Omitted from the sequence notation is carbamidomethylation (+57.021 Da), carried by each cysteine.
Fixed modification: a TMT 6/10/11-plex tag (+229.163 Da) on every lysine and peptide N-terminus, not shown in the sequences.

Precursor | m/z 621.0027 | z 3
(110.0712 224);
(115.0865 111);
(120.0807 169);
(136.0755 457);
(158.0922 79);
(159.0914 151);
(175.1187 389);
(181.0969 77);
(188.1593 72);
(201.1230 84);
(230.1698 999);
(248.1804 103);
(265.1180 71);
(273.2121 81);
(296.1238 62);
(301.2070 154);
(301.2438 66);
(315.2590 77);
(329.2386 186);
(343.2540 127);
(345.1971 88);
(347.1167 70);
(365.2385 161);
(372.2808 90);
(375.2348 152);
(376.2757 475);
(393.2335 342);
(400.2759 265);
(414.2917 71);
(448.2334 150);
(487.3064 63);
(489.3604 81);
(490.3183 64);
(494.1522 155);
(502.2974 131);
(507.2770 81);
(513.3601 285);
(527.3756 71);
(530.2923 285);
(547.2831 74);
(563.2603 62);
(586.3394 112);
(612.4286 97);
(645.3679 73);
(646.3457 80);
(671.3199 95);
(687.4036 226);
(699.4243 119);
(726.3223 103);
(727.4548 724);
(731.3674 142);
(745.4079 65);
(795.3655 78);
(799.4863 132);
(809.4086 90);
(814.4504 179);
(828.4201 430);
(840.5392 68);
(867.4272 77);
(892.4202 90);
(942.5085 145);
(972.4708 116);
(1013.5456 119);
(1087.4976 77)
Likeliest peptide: AVLVDLEPGTM[+15.9949]DSIR [0.99]
PTMs: oxidation on M11 | Elemental formula: C77[13C]4H138N19[15N]O27S | Calculated mass: 1859.9866 Da | Mass error: -0.2 ppm | Explained intensity: 40% | Cleavages seen: 10 of 14 | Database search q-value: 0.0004 | Organism: Sus scrofa
Marked peaks:
(110.0712 224) n/a;
(115.0865 111) n/a;
(120.0807 169) n/a;
(136.0755 457) n/a;
(158.0922 79) y_1-NH3;
(159.0914 151) n/a;
(175.1187 389) y_1;
(181.0969 77) n/a;
(188.1593 72) n/a;
(201.1230 84) n/a;
(230.1698 999) whole tag;
(248.1804 103) n/a;
(265.1180 71) n/a;
(273.2121 81) a_1;
(296.1238 62) n/a;
(301.2070 154) b_1;
(301.2438 66) n/a;
(315.2590 77) n/a;
(329.2386 186) n/a;
(343.2540 127) n/a;
(345.1971 88) n/a;
(347.1167 70) n/a;
(365.2385 161) n/a;
(372.2808 90) a_2;
(375.2348 152) y_3;
(376.2757 475) n/a;
(393.2335 342) n/a;
(400.2759 265) b_2;
(414.2917 71) n/a;
(448.2334 150) n/a;
(487.3064 63) n/a;
(489.3604 81) n/a;
(490.3183 64) n/a;
(494.1522 155) n/a;
(502.2974 131) n/a;
(507.2770 81) n/a;
(513.3601 285) b_3;
(527.3756 71) n/a;
(530.2923 285) n/a;
(547.2831 74) n/a;
(563.2603 62) n/a;
(586.3394 112) n/a;
(612.4286 97) b_4;
(645.3679 73) n/a;
(646.3457 80) n/a;
(671.3199 95) n/a;
(687.4036 226) n/a;
(699.4243 119) n/a;
(726.3223 103) n/a;
(727.4548 724) b_5;
(731.3674 142) y_13++;
(745.4079 65) n/a;
(795.3655 78) y_7;
(799.4863 132) n/a;
(809.4086 90) n/a;
(814.4504 179) n/a;
(828.4201 430) y_8-CH4SO;
(840.5392 68) b_6;
(867.4272 77) n/a;
(892.4202 90) y_8;
(942.5085 145) n/a;
(972.4708 116) n/a;
(1013.5456 119) n/a;
(1087.4976 77) n/a

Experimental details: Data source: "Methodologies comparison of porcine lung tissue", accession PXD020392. Taxonomy: Sus scrofa domesticus. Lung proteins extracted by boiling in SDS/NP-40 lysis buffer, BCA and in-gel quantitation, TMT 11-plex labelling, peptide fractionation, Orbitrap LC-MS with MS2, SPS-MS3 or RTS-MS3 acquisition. Sample conditions: material: lung tissue; tmt mix: control and hydrogen sulfide inhalation lung samples; fraction: fraction 4. The enzyme used for digestion was trypsin. Spectra were recorded on Orbitrap Fusion Lumos using HCD fragmentation.